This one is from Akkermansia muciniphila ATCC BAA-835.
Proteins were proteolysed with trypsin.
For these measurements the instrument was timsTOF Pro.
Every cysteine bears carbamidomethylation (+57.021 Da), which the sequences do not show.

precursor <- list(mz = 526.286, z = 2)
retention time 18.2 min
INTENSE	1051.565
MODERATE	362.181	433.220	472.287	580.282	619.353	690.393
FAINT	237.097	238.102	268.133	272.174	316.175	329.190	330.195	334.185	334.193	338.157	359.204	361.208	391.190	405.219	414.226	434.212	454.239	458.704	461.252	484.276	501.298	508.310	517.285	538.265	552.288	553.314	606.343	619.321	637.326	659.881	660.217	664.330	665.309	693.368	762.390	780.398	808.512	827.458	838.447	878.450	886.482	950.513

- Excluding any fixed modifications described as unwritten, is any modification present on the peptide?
  Yes: cyclisation to pyroglutamate on the N-terminus.

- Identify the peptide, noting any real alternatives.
  (-17.03)-QLHAFLSPR
How sure: near certain

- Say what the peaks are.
  1051.565 → precursor
690.393 → y6
619.353 → y5
362.181 → b3
433.220 → b4
580.282 → b5
472.287 → y4
359.204 → y3
414.226 → y7^2
780.398 → b7
334.185 → a3
405.219 → y7-H2O^2
827.458 → y7
762.390 → b7-H2O
693.368 → b6
517.285 → precursor-H2O^2
272.174 → y2
552.288 → a5

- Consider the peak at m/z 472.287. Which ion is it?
  m/z 472.287 = y4; the last 4 residues (LSPR), charge 1+.

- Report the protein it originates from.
  Signal recognition particle protein (ffh, B2UPS9), residues 205 to 213.

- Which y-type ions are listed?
  y2, y3, y4, y5, y6 and y7.

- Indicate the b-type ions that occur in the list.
  b3, b4, b5, b6 and b7.